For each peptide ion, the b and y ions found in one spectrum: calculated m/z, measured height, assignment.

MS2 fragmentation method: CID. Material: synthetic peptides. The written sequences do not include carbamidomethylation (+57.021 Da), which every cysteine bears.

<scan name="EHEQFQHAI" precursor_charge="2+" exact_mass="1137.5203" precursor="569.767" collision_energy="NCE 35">
<mz_array>1009.485 1007.433 936.396 872.426 799.337 743.383 671.278 615.325 524.210 505.246 504.220 468.702 436.717 400.172 396.151 340.198 308.166 267.109 203.139</mz_array>
<intensity_array>1 1 5 61 18 25 8 47 10 55 100 53 3 1 17 34 1 23 7</intensity_array>
<ann>"y8" "b8" "b7" "y7" "b6" "y6" "b5" "y5" "b4" "y8++" "b8++" "b7++" "y7++" "b6++" "b3" "y3" "y5++" "b2" "y2"</ann>
</scan>

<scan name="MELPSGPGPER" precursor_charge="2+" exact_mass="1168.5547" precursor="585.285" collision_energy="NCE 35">
<mz_array>1038.521 995.450 909.479 866.408 796.395 769.355 712.333 699.342 615.281 612.310 558.259 555.289 519.764 471.227 458.236 455.243 401.214 398.701 374.174 350.175 306.659 304.162 278.148 261.090 175.119</mz_array>
<intensity_array>1 3 12 1 100 1 1 5 6 7 5 12 2 5 1 43 3 17 35 1 1 1 1 35 2</intensity_array>
<ann>"y10" "b10" "y9" "b9" "y8" "b8" "b7" "y7" "b6" "y6" "b5" "y5" "y10++" "b4" "y4" "y9++" "y3" "y8++" "b3" "y7++" "y6++" "y2" "y5++" "b2" "y1"</ann>
</scan>

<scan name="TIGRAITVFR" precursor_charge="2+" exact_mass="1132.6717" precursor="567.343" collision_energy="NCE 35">
<mz_array>1032.631 959.567 919.547 862.526 812.499 713.430 706.425 635.388 612.383 522.303 516.819 499.299 480.287 460.277 431.767 428.262 421.256 406.753 357.219 322.187 318.197 272.160 250.153 215.139 175.119</mz_array>
<intensity_array>1 100 3 1 82 21 91 31 24 48 8 12 4 17 6 35 11 3 2 16 1 3 2 9 39</intensity_array>
<ann>"y9" "b9" "y8" "y7" "b8" "b7" "y6" "y5" "b6" "y4" "y9++" "b5" "b9++" "y8++" "y7++" "b4" "y3" "b8++" "b7++" "y2" "y5++" "b3" "b5++" "b2" "y1"</ann>
</scan>

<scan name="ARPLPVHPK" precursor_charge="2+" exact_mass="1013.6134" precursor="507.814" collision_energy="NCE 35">
<mz_array>868.515 787.482 771.462 634.404 577.346 535.335 480.293 472.295 438.282 434.761 394.245 386.235 381.224 345.719 325.198 317.705 289.176 268.171 244.166 228.146 147.113</mz_array>
<intensity_array>26 10 100 15 1 3 6 2 2 15 2 18 4 1 1 2 1 1 34 6 2</intensity_array>
<ann>"b8" "y7" "b7" "b6" "y5" "b5" "y4" "y8++" "b4" "b8++" "y7++" "b7++" "y3" "y6++" "b3" "b6++" "y5++" "b5++" "y2" "b2" "y1"</ann>
</scan>

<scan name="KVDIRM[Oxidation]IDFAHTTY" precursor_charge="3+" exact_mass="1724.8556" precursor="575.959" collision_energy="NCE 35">
<mz_array>1134.598 987.529 967.452 872.502 854.368 799.388 772.898 759.418 749.853 739.341 722.374 692.340 671.850 635.798 612.383 603.321 592.273 567.802 521.235 494.268 456.282 436.755 384.177 380.213 370.174 343.198 306.695 283.129 261.121 228.171 182.081 172.102</mz_array>
<intensity_array>1 1 4 5 5 59 82 6 30 9 30 33 23 5 8 9 3 100 11 25 4 10 6 4 4 13 1 18 4 2 34 1</intensity_array>
<ann>"b9" "b8" "y8" "b7" "y7" "y13++" "b13++" "b6" "y12++" "y6" "b12++" "y11++" "b11++" "y10++" "b5" "b10++" "y5" "b9++" "y4" "b8++" "b4" "b7++" "y3" "b6++" "y6++" "b3" "b5++" "y2" "y4++" "b2" "y1" "b3++"</ann>
</scan>

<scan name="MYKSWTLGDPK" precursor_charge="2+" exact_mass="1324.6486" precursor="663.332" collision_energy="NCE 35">
<mz_array>1194.615 1179.550 1082.498 1031.552 967.471 910.449 903.457 816.425 797.365 696.317 630.346 590.279 541.752 529.298 516.280 510.238 452.232 423.206 416.214 408.716 359.193 315.676 295.111 244.166</mz_array>
<intensity_array>1 1 100 6 2 3 21 7 1 2 5 1 1 2 9 3 1 2 2 1 1 1 2 38</intensity_array>
<ann>"y10" "b10" "b9" "y9" "b8" "b7" "y8" "y7" "b6" "b5" "y6" "b10++" "b9++" "y5" "y9++" "b4" "y8++" "b3" "y4" "y7++" "y3" "y6++" "b2" "y2"</ann>
</scan>

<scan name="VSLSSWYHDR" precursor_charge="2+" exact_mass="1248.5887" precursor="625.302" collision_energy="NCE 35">
<mz_array>1150.528 1075.484 1063.496 960.457 950.411 863.379 823.398 776.347 660.335 590.268 575.767 538.246 532.251 475.709 474.256 432.193 427.205 388.677 387.224 300.192 290.146 187.108 175.119</mz_array>
<intensity_array>6 22 27 15 88 79 6 63 3 78 100 6 100 49 5 14 48 3 8 4 13 5 2</intensity_array>
<ann>"y9" "b9" "y8" "b8" "y7" "y6" "b7" "y5" "b6" "y4" "y9++" "b9++" "y8++" "y7++" "b5" "y6++" "y3" "y5++" "b4" "b3" "y2" "b2" "y1"</ann>
</scan>

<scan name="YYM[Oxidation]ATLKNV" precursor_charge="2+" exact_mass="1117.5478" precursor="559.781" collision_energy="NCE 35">
<mz_array>1001.476 955.492 887.433 792.428 759.338 646.254 645.393 574.356 545.206 501.242 478.250 474.169 473.308 444.220 396.718 360.224 327.134 323.200 232.129</mz_array>
<intensity_array>15 7 33 83 46 27 49 21 15 100 17 34 23 14 8 31 24 1 27</intensity_array>
<ann>"b8" "y8" "b7" "y7" "b6" "b5" "y6" "y5" "b4" "b8++" "y8++" "b3" "y4" "b7++" "y7++" "y3" "b2" "y6++" "y2"</ann>
</scan>

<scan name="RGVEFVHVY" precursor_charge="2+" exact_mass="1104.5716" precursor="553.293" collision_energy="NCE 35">
<mz_array>949.478 924.505 892.456 825.437 793.388 688.378 664.345 589.309 517.277 475.243 462.756 446.732 442.241 418.208 413.222 397.198 313.198 295.158 281.150 259.142 214.130 182.081</mz_array>
<intensity_array>1 1 1 14 1 18 1 1 1 1 54 1 2 4 100 1 1 1 4 1 1 1</intensity_array>
<ann>"y8" "b8" "y7" "b7" "y6" "b6" "y5" "b5" "y4" "y8++" "b8++" "y7++" "b4" "y3" "b7++" "y6++" "b3" "b5++" "y2" "y4++" "b2" "y1"</ann>
</scan>

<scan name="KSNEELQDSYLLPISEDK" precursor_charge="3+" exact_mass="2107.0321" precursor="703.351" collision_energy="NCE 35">
<mz_array>1420.695 1307.611 1279.642 1194.527 1164.615 1077.583 1031.464 944.432 914.519 889.938 859.436 829.405 815.920 801.435 759.378 710.851 688.351 654.309 640.324 597.767 591.298 582.811 539.295 516.236 478.214 472.720 459.220 457.763 415.206 401.221 391.182 344.679 330.177 296.153 262.140 230.114 216.134</mz_array>
<intensity_array>2 3 1 5 1 3 3 2 27 1 1 3 4 34 1 3 100 48 4 17 2 2 2 5 5 1 2 3 1 4 1 9 1 1 2 1 1</intensity_array>
<ann>"b12" "b11" "y11" "b10" "y10" "y9" "b9" "b8" "y8" "y15++" "b15++" "b7" "b14++" "y7" "b13++" "b12++" "y6" "b11++" "y11++" "b10++" "y5" "y10++" "y9++" "b9++" "y4" "b8++" "b4" "y8++" "b7++" "y7++" "y3" "y6++" "b3" "y5++" "y2" "b4++" "b2"</ann>
</scan>

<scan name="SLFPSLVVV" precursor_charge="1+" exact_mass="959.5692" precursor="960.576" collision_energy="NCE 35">
<mz_array>873.544 843.497 760.460 744.429 645.361 613.392 532.277 516.339 445.245 429.307 348.192</mz_array>
<intensity_array>2 100 23 92 29 45 1 2 1 1 3</intensity_array>
<ann>"y8" "b8" "y7" "b7" "b6" "y6" "b5" "y5" "b4" "y4" "b3"</ann>
</scan>

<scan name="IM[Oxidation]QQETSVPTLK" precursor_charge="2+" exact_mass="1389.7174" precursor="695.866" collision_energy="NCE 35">
<mz_array>1277.641 1244.619 1131.535 1130.605 1030.487 1002.547 933.435 874.488 834.366 747.334 745.445 646.286 644.398 639.324 565.806 557.366 517.244 458.297 437.748 389.185 373.226 361.245 261.127 260.197</mz_array>
<intensity_array>1 3 15 33 1 10 37 14 3 3 16 8 11 8 5 17 5 100 1 4 1 2 7 2</intensity_array>
<ann>"y11" "b11" "b10" "y10" "b9" "y9" "b8" "y8" "b7" "b6" "y7" "b5" "y6" "y11++" "y10++" "y5" "b4" "y4" "y8++" "b3" "y7++" "y3" "b2" "y2"</ann>
</scan>